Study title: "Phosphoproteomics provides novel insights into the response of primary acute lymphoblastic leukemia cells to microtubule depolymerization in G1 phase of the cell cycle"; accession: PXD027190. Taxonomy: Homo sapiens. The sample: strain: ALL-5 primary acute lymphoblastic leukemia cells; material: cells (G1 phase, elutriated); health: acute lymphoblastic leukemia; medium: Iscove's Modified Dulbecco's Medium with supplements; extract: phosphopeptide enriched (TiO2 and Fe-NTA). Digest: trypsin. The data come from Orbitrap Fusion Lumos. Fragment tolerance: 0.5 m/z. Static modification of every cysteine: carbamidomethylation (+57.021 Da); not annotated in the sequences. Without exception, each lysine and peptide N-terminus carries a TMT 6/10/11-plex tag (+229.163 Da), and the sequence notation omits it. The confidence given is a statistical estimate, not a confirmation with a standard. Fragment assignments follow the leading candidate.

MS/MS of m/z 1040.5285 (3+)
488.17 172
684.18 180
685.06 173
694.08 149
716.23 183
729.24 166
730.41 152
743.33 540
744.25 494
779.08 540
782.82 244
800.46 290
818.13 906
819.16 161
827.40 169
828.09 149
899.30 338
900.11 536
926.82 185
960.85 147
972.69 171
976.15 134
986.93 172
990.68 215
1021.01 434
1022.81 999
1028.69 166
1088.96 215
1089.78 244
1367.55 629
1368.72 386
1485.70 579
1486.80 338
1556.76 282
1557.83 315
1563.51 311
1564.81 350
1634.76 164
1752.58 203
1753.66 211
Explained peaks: 684.18: y12++; 694.08: b11++; 716.23: y6; 729.24: b5; 743.33: b12++; 779.08: b13++; 782.82: y14++; 800.46: b6; 818.13: y15++; 827.40: b14++ or y7-H2O; 899.30: b7; 1028.69: b8; 1088.96: b19++; 1367.55: y12; 1368.72: y12 isotope; 1485.70: b12; 1486.80: b12 isotope; 1556.76: b13; 1557.83: b13 isotope; 1563.51: y14; 1634.76: y15
Top hit: LSDALAVEDDQVAPVPLNVVETSS[Phospho]SVR
Assignment confidence: outside chance
Close rivals: LSDALAVEDDQVAPVPLNVVETSSS[Phospho]VR (outside chance); LSDALAVEDDQVAPVPLNVVETS[Phospho]SSVR (outside chance); LSDALAVEDDQVAPVPLNVVET[Phospho]SSSVR (outside chance)
Too few site-determining ions to place the modification firmly.
Organism: Homo sapiens; Observed mass: 3118.564 Da